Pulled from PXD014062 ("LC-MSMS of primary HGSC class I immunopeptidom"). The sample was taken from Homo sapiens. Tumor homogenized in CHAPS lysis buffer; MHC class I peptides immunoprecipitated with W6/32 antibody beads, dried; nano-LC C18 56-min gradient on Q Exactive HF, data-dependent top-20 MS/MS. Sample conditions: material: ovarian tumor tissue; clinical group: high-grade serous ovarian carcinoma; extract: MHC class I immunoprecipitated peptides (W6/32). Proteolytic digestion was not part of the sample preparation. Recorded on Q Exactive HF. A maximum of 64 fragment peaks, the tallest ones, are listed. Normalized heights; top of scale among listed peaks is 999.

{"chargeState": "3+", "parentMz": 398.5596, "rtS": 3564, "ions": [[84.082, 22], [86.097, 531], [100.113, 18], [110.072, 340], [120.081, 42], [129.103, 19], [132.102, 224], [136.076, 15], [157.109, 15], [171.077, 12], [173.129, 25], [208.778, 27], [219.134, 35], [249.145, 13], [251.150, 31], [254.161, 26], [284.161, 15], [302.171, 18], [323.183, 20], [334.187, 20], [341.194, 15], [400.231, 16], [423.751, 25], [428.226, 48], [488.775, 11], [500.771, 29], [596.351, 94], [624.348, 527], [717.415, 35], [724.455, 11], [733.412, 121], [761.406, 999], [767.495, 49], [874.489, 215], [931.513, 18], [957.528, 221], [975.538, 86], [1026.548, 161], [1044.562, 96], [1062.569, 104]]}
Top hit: RPSSPVHLTSL
P(correct): 0.99
Modified residues: none | Molecular formula: C52H88N16O16 | Monoisotopic mass: 1192.6564 Da | Cleavages seen: 8 of 10 | Protein match: Mucin-16 (MUC16, Q8WXI7) | Neutral mass: 1192.657 Da
Fragment ions:
86.097,imm(L/I)
110.072,imm(H)
132.102,y1
219.134,y2
251.150,internal HL
254.161,b2
284.161,internal SPV
302.171,y3-H2O
323.183,b3-H2O
334.187,internal PVH
341.194,b3
400.231,a4
428.226,b4
596.351,a6
624.348,b6
733.412,a7
761.406,b7
874.489,b8
957.528,b9-H2O
975.538,b9
1044.562,b10-H2O
1062.569,b10